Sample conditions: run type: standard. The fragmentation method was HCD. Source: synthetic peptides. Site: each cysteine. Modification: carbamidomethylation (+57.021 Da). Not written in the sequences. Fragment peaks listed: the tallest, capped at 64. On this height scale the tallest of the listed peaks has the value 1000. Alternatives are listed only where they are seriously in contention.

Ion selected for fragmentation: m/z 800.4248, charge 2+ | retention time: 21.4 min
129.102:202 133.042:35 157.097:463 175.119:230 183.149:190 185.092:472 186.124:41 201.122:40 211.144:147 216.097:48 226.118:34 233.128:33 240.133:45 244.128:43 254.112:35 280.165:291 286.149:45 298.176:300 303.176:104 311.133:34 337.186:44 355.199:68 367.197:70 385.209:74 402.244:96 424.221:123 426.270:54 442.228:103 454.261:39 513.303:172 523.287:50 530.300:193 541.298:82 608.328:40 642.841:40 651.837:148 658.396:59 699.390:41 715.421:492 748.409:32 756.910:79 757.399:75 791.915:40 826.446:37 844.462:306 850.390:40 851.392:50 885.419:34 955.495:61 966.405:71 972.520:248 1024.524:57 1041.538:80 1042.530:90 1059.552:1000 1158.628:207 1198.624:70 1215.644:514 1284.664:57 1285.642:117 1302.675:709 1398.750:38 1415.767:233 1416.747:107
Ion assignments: {"y1 +R": 175.119, "y2 +Q": 303.176, "y3 +V": 402.244, "y4 +Q": 530.300, "y5 +K": 658.396, "y6 +G": 715.421, "y7 +E": 844.462, "y8 +Q": 972.520, "y9 +S": 1059.552, "y10 +V": 1158.628, "y11 +G": 1215.644, "y11++": 608.328, "y12 +S": 1302.675, "y12++": 651.837, "y13 +L": 1415.767, "y14++ +P": 756.910, "b2 +SP": 185.092, "b3 +L": 298.176, "b4 +S": 385.209, "b5 +G": 442.228, "b6 +V": 541.298, "b9 +SQE": 885.419, "b12 +GKQ": 1198.624, "y2-NH3": 286.149, "y7-H2O": 826.446, "y8-NH3": 955.495, "y9-H2O": 1041.538, "y9-NH3": 1042.530, "y12-H2O": 1284.664, "y12-NH3": 1285.642, "y12-H2O++": 642.841, "y13-NH3": 1398.750, "b3-H2O": 280.165, "b4-H2O": 367.197, "b5-H2O": 424.221, "b6-H2O": 523.287, "a2": 157.097, "a6": 513.303, "precursor-NH3++": 791.915, "internal-PL-CO": 183.149, "internal-GK": 186.124, "internal-LS": 201.122, "internal-PL": 211.144, "internal-SQ": 216.097, "internal-SGV-H2O": 226.118, "internal-SGV": 244.128, "internal-PLSG": 355.199}
Best match: SPLSGVSQEGKQVQR (confidence 0.99)
Molecular formula: C66H114N22O24
Theoretical neutral mass: 1598.8376 Da
Error: -1.6 ppm
Explained intensity: 89%
Bonds covered: 14 of 14
Order taken from the database: none